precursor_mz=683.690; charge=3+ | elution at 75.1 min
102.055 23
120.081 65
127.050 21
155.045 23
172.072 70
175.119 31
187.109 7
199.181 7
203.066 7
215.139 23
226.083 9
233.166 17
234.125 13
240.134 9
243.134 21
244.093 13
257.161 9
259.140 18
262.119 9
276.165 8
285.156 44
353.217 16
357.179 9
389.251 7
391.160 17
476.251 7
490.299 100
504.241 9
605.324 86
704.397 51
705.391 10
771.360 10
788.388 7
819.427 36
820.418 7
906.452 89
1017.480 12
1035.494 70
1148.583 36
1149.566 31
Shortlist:
1. GNLLENFILESDVDTITR - 0.99
Modifications: none | Elemental formula: C89H145N23O32 | Theoretical neutral mass: 2048.0426 Da | Bonds covered: 13 of 17 | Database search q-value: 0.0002 | Precursor neutral mass: 2048.048 Da
Annotation:
* 102.06 = immonium E
* 120.08 = immonium F
* 155.05 = b2-NH3
* 172.07 = b2
* 175.12 = y1
* 203.07 = internal SD
* 215.14 = internal TI
* 226.08 = internal EN-H2O
* 234.13 = internal NF-CO
* 243.13 = internal LE
* 244.09 = internal EN
* 257.16 = a3
* 259.14 = y2-NH3
* 262.12 = internal NF
* 276.17 = y2
* 285.16 = b3
* 357.18 = internal LEN
* 389.25 = y3
* 391.16 = internal ENF
* 490.30 = y4
* 605.32 = y5
* 704.40 = y6
* 771.36 = b7-NH3
* 788.39 = b7
* 819.43 = y7
* 906.45 = y8
* 1017.48 = y9-H2O
* 1035.49 = y9
* 1148.58 = y10

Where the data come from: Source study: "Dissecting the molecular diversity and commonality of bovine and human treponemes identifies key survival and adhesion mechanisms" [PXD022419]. Digestion protease: trypsin. Mass spectrometer used: Q Exactive.